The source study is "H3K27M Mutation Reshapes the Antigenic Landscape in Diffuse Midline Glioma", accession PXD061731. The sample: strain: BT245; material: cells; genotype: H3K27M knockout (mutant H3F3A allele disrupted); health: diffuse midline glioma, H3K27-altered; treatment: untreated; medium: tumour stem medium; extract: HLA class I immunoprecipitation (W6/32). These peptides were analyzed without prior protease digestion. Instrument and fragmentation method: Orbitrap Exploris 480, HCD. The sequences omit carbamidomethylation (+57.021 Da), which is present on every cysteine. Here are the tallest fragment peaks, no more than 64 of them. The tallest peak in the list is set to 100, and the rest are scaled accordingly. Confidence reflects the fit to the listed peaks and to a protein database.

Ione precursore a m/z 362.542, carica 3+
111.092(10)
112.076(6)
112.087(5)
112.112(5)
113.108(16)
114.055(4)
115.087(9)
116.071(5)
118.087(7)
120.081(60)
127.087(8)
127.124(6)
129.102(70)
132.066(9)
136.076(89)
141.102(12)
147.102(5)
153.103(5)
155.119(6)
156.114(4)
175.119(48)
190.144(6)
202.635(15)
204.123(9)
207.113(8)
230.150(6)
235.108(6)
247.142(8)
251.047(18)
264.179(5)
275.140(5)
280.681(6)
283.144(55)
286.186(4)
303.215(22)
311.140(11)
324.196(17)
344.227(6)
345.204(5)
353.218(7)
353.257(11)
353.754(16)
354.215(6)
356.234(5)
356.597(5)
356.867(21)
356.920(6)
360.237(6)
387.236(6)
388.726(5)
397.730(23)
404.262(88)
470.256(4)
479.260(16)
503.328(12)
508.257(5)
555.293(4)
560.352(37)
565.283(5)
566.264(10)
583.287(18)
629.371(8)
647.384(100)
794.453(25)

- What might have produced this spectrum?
  KYFSGVTKR, 0.99

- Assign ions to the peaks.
  175.119: y1
303.215: y2
404.262: y3
202.635: y3++
503.328: y4
560.352: y5
280.681: y5++
647.384: y6
324.196: y6++
794.453: y7
397.730: y7++
479.260: y8++
583.287: b5
286.186: y2-NH3
387.236: y3-NH3
629.371: y6-H2O
388.726: y7-H2O++
470.256: y8-H2O++
275.140: b2-NH3
508.257: b4-H2O
565.283: b5-H2O
566.264: b5-NH3
283.144: b5-H2O++
555.293: a5
356.867: p-NH3+++
207.113: FS-CO internal
230.150: TK internal
235.108: FS internal
311.140: YF internal
112.087: R-NH3 immonium
120.081: F immonium
136.076: Y immonium